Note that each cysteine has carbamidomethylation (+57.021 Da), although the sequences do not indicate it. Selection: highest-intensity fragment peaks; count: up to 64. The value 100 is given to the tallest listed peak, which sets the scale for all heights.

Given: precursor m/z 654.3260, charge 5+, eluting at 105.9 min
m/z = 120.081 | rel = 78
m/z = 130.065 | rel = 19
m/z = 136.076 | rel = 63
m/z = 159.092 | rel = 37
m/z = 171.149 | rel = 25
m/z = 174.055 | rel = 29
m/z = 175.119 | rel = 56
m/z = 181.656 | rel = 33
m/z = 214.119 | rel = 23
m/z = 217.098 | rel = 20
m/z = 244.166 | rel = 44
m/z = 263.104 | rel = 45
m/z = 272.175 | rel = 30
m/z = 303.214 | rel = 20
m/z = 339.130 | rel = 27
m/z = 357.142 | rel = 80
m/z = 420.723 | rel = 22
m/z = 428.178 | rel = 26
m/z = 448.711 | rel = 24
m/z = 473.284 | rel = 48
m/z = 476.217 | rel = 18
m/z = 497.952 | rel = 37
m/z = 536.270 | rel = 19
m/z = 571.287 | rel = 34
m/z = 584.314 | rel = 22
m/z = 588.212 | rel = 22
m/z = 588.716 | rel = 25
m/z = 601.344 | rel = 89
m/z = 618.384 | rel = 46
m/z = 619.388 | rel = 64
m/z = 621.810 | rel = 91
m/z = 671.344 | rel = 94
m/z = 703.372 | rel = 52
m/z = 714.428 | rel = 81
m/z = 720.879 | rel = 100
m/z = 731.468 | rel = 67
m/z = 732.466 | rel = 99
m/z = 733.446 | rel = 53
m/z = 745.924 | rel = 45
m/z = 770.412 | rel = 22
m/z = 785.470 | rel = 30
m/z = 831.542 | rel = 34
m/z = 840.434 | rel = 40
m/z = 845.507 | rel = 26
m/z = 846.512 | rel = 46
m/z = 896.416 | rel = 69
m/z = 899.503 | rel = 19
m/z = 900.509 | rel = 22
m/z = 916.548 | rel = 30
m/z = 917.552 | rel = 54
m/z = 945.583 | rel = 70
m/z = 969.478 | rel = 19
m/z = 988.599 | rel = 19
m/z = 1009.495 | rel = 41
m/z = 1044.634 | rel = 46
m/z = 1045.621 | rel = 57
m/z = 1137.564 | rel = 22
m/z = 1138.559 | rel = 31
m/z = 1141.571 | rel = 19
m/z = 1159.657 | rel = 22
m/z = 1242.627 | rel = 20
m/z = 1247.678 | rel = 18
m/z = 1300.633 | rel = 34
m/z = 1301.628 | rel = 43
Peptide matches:
  WLVN(deam)GHETTVYPGSDAVVVTATEHAEAEKR (long shot, 35%)
  WLVNGHETTVYPGSDAVVVTATEHAEAEKR via the M+1 peak (long shot, 15%)
  another sequence or form (toss-up, 50%)
Identified fragments (top candidate): y13 2+ at 720.879, y12 2+ at 671.344, y11 2+ at 621.810, int(PGSD) at 357.142, imm(Y) at 136.076, y1 at 175.119, y6 at 703.372, b11 at 1301.628, y7 at 840.434, imm(W) at 159.092, b5 at 571.287, b10 at 1138.559, a2 at 272.175, int(PGSDA) at 428.178, y14 2+ at 770.412, y7 2+ at 420.723, y2 at 303.214, y11 at 1242.627, y8 at 969.478, y10 at 1141.571

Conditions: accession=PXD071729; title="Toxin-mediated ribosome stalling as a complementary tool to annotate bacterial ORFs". Derived from Mycobacterium tuberculosis H37Rv. Enzyme: trypsin. Which instrument? Orbitrap Eclipse.